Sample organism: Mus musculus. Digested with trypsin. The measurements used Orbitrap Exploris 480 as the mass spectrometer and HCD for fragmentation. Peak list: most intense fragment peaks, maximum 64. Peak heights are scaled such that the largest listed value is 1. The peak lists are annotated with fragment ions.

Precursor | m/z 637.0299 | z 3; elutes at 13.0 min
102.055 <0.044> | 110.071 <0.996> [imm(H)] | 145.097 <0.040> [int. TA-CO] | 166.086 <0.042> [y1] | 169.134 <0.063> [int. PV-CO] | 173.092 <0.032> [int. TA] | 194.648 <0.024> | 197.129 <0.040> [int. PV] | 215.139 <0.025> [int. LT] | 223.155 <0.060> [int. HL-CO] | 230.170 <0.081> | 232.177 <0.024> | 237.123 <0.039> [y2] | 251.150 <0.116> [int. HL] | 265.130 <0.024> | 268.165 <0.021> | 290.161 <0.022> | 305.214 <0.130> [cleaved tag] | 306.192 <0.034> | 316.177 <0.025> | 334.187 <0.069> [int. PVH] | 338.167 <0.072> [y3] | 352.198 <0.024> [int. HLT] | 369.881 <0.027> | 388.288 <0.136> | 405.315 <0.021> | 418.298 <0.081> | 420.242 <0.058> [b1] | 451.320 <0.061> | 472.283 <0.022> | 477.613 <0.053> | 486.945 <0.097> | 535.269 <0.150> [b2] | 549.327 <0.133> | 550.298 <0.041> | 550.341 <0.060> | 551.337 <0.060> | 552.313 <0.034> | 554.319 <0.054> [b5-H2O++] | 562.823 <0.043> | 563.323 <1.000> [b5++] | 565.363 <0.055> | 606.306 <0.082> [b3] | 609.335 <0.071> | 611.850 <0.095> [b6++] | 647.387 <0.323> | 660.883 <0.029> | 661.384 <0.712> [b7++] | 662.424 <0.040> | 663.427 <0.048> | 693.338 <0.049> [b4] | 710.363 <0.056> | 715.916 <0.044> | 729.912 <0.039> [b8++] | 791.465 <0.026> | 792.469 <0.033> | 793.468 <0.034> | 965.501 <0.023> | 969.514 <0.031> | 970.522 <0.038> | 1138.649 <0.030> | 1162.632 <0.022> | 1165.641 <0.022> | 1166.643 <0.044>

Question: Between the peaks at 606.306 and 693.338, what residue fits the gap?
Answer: The two peaks differ by 87.032; this matches serine (S), residue mass 87.032.

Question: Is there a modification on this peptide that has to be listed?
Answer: Yes. Reportable: a TMTpro tag on the N-terminus and a TMTpro tag on K5.

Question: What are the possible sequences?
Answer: [+304.2071]-DDASK[+304.2071]PVHLTAF (confident)

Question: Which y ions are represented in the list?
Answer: y1, y2 and y3.

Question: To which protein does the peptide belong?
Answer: Large ribosomal subunit protein uL3 (Rpl3, P27659), residues 35 to 46.

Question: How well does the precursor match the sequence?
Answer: Calc. m/z 637.0273, error +4.0 ppm.

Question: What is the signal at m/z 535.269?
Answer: m/z 535.269 is assigned as b2, that is, the first 2 residues (DD), charge 1+.